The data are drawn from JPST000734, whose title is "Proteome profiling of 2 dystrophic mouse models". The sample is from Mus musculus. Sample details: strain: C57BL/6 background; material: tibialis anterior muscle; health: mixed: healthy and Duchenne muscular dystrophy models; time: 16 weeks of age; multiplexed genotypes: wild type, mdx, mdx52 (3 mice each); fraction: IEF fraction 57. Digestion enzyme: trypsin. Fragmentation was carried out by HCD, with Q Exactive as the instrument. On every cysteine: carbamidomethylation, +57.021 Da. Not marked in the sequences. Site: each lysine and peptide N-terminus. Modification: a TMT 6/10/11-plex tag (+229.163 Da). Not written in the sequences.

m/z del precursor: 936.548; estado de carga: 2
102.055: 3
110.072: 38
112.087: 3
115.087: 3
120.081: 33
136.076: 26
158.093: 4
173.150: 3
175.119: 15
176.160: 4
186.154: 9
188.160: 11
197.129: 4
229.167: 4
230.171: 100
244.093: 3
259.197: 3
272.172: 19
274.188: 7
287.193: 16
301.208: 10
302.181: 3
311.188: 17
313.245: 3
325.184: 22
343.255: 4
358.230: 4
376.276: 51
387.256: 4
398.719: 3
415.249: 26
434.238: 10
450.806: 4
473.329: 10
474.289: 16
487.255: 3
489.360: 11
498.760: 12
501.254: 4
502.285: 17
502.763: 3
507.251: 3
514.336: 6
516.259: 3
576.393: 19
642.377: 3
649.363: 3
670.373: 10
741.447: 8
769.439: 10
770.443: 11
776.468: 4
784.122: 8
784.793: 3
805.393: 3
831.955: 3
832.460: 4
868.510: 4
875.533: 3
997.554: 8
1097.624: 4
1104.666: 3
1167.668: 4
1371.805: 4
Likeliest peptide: GQSPAVVEVAESLK (prob. 0.99)
PTMs: only the fixed ones | Molecular formula: C77[13C]8H144N18[15N]2O26 | Intensity explained: 47% | Cleavages seen: 12 of 13 | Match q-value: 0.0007 | From protein: 3',5'-cyclic-AMP phosphodiesterase 4A (Pde4a, O89084) | Residues: 738-751 | Neutral mass: 1871.081 Da | Order not fixed by the main ion series: P4-A5
Identified fragments: imm(E) (102.055), intact tag (230.171), a1 (259.197), b1 (287.193), y1 (376.276), a2 (387.256), b2 (415.249), a3 (474.289), y2 (489.360), b3 (502.285), y3 (576.393), a5 (642.377), b5 (670.373), a6 (741.447), b6 (769.439), y5 (776.468), b7 (868.510), y6 (875.533), b8 (997.554), b10 (1167.668)